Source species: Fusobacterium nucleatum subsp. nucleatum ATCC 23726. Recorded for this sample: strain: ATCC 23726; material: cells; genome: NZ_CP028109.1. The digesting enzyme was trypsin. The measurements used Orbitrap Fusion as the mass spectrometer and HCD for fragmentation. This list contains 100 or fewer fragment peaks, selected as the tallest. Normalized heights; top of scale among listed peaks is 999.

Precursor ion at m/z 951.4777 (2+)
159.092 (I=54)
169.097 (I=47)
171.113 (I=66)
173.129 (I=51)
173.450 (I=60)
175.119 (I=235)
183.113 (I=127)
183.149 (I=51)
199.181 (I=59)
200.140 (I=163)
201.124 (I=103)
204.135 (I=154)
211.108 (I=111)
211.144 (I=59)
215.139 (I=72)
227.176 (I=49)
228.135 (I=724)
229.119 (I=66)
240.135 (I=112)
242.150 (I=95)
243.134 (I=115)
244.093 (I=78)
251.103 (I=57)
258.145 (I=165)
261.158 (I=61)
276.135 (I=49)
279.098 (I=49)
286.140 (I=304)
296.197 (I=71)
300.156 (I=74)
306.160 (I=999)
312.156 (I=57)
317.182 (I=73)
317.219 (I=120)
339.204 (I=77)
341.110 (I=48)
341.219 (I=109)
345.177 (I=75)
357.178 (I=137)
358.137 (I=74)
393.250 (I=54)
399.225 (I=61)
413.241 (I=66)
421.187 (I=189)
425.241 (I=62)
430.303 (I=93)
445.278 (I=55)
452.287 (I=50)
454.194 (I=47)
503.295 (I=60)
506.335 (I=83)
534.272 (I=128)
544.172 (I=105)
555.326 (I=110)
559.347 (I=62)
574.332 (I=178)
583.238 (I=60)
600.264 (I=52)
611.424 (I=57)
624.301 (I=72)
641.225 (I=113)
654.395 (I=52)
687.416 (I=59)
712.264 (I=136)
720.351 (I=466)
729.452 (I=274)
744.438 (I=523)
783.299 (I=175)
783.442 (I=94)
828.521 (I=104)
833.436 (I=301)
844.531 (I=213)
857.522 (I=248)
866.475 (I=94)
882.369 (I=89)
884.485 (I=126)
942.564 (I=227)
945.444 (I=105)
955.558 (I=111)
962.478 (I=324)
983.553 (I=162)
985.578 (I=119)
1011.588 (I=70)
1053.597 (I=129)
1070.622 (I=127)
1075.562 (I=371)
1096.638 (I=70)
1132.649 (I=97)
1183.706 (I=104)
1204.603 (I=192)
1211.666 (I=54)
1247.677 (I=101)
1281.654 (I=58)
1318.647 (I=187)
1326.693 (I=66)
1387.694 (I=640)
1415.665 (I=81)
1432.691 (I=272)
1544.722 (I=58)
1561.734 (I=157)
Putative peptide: INLENNELEIWIDMR [99%]
Precursor mass error: +2.9 ppm
Explained intensity: 39%
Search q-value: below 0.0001
Source protein: Putative dipeptidase (pepD2, D5RFX7)
Location: 320-334
Species: Fusobacterium nucleatum
Assigned peaks: 175.119: y1 | 306.160: y2 | 421.187: y3 | 534.272: y4 | 720.351: y5 | 833.436: y6 | 962.478: y7 | 1075.562: y8 | 1204.603: y9 | 1318.647: y10 | 1432.691: y11 | 1561.734: y12 | 228.135: b2 | 341.219: b3 | 945.444: y7-NH3 | 1415.665: y11-NH3 | 211.108: b2-NH3 | 200.140: a2 | 357.178: int NLE | 358.137: int ENN | 159.092: imm. W